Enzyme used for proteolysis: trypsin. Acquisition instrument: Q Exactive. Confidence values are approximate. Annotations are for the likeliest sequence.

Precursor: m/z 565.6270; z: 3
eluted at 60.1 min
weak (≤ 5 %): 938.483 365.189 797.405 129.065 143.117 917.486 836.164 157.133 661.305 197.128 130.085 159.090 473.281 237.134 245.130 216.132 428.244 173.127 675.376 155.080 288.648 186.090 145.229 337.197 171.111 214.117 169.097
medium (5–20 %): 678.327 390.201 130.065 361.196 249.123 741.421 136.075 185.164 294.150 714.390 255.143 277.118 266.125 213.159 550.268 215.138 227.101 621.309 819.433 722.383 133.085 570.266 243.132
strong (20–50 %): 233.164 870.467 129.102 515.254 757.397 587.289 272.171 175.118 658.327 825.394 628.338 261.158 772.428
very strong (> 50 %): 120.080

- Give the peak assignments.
  175.118 [y1] | 361.196 [y2] | 587.289 [y4] | 294.150 [y4^2+] | 658.327 [y5] | 757.397 [y6] | 870.467 [y7] | 129.065 [b2] | 266.125 [b3] | 365.189 [b4] | 550.268 [b6] | 621.309 [b7] | 678.327 [b8] | 825.394 [b9] | 938.483 [b10] | 570.266 [y4-NH3] | 661.305 [b8-NH3] | 337.197 [a4] | 797.405 [a9] | 143.117 [internal-VA-CO] | 169.097 [internal-AP] | 171.111 [internal-VA] | 185.164 [internal-IV-CO] | 213.159 [internal-IV] | 227.101 [internal-PE] | 237.134 [internal-HV] | 120.080 [imm. F] | 159.090 [imm. W]

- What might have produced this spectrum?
  1. AGHVANAGFIVAPEWR [99%]
Probably mixed in: FIEILGGEPR, charge 2, m/z 565.81; its peaks: 261.158 [b2] | 272.171 [y2] | 390.201 [b3] | 515.254 [y5] | 628.338 [y6] | 741.421 [y7]